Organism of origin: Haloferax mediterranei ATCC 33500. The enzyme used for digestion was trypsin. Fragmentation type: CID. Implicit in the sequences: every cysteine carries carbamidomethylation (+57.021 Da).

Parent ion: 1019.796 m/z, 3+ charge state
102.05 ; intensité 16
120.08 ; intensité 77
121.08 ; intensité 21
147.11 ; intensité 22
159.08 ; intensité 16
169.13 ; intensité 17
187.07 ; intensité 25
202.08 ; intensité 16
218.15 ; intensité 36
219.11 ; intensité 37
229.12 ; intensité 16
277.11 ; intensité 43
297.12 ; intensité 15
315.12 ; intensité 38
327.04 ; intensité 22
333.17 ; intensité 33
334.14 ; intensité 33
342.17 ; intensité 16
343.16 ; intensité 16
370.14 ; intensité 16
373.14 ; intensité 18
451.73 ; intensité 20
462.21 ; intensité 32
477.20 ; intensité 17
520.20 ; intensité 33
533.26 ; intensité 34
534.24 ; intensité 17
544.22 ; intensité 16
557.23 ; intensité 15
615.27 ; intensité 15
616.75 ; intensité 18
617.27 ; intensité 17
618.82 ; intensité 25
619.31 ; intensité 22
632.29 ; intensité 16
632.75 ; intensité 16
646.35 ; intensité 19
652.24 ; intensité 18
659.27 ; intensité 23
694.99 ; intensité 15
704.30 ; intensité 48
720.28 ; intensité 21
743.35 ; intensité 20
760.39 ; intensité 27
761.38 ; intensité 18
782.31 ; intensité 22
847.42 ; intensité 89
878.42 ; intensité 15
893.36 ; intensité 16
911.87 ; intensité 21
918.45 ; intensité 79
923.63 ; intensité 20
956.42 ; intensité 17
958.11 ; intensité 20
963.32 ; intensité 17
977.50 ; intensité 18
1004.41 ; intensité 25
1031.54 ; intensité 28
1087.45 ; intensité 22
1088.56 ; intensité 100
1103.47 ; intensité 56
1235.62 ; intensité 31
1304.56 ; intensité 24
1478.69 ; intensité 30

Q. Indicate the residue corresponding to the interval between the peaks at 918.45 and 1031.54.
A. The gap equals 113.09 and corresponds to leucine or isoleucine (L/I), which has a residue mass of 113.08.

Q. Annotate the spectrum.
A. 147.11 -> y1+; 218.15 -> y2+; 333.17 -> y3+; 533.26 -> y5+; 646.35 -> y6+; 760.39 -> y7+; 847.42 -> y8+; 918.45 -> y9+; 1031.54 -> y10+; 1088.56 -> y11+; 1235.62 -> y12+; 1478.69 -> y15+; 187.07 -> b2+; 315.12 -> b3+; 557.23 -> b5+; 704.30 -> b6+; 1004.41 -> b9+; 1103.47 -> b10+; 743.35 -> y7-NH3+; 297.12 -> b3-H2O+; 159.08 -> a2+; 219.11 -> AF internal; 229.12 -> VE internal; 373.14 -> EGGE internal; 120.08 -> imm(F); 121.08 -> imm(F) iso1

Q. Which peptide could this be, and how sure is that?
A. DAQNQFDNAVEAFEGGEFGLASNLAEDAK
Probability: 99%

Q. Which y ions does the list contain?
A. y1, y2, y3, y5, y6, y7, y8, y9, y10, y11, y12 and y15.